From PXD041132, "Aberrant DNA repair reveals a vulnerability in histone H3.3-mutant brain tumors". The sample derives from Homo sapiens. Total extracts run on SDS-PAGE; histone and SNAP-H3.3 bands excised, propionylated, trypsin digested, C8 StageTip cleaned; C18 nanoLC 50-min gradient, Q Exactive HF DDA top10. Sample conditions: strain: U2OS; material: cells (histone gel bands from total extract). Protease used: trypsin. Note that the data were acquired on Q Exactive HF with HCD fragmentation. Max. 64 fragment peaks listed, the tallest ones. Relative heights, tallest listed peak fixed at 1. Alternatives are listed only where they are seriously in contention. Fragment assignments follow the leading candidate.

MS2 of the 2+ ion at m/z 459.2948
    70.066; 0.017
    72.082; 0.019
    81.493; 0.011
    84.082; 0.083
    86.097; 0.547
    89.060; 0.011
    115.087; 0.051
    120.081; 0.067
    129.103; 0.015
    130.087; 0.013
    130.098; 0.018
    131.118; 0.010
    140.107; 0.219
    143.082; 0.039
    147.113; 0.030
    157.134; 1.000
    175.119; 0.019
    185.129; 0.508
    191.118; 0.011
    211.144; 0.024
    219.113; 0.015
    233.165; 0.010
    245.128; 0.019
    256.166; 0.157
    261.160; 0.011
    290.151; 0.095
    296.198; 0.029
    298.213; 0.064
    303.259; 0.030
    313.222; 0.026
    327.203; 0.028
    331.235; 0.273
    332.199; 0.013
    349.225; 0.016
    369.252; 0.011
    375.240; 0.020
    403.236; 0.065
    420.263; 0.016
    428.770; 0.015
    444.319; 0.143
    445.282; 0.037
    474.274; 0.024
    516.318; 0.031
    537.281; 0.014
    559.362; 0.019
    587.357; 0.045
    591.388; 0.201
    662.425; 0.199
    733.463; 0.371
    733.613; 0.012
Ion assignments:
ion	m/z
y1	147.113
y2	331.235
y3	444.319
y4	591.388
y4^2+	296.198
y5	662.425
y6	733.463
b2	185.129
b3	256.166
b4	327.203
b5	474.274
b6	587.357
y1-H2O	129.103
y1-NH3	130.087
y2-H2O	313.222
a2	157.134
a6	559.362
internal AA-CO	115.087
internal AA	143.082
internal AF-CO	191.118
internal AF	219.113
internal FL-CO	233.165
internal FL	261.160
internal AAF	290.151
internal LK[+56.0262]	298.213
internal AFL	332.199
internal LAAF	403.236
internal FLK[+56.0262]	445.282
internal AFLK[+56.0262]	516.318
immonium K-NH3	84.082
immonium L/I	86.097
immonium F	120.081
Putative peptide: ALAAFLK[+56.0262]K (prob. 90%)
Modifications: propionylation on K7
Elemental formula: C45H76N10O10
Theoretical neutral mass: 916.5746 Da
Intensity explained: 89%
Backbone bonds with an ion: 6 of 7
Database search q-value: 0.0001
Measured neutral mass: 916.575 Da